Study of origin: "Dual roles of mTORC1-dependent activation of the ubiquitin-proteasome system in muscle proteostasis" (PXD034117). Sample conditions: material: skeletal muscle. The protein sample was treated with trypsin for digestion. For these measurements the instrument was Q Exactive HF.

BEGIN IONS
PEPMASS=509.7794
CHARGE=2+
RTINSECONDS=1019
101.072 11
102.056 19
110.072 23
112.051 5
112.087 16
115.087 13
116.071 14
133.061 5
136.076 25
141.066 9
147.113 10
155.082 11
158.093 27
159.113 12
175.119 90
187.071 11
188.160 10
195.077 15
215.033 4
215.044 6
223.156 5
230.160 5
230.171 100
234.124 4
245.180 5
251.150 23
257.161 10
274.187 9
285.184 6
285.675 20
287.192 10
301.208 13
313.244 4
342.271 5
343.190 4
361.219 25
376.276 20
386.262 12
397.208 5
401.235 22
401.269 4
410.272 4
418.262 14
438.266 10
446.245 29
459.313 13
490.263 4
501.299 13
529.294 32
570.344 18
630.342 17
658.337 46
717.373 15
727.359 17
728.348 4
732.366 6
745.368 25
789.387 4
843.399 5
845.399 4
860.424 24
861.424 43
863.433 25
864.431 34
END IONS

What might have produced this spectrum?
[TMT6plex]-GNQESVR
Reliability: 99%

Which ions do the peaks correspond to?
101.072 (imm Q); 102.056 (imm E); 112.087 (imm R-NH3); 158.093 (y1-NH3); 175.119 (y1); 230.171 (tag ion); 257.161 (y2-NH3); 274.187 (y2); 287.192 (b1); 361.219 (y3); 401.235 (b2); 490.263 (y4); 501.299 (a3); 529.294 (b3); 630.342 (a4); 658.337 (b4); 717.373 (a5); 727.359 (b5-H2O); 728.348 (b5-NH3); 732.366 (y6); 745.368 (b5)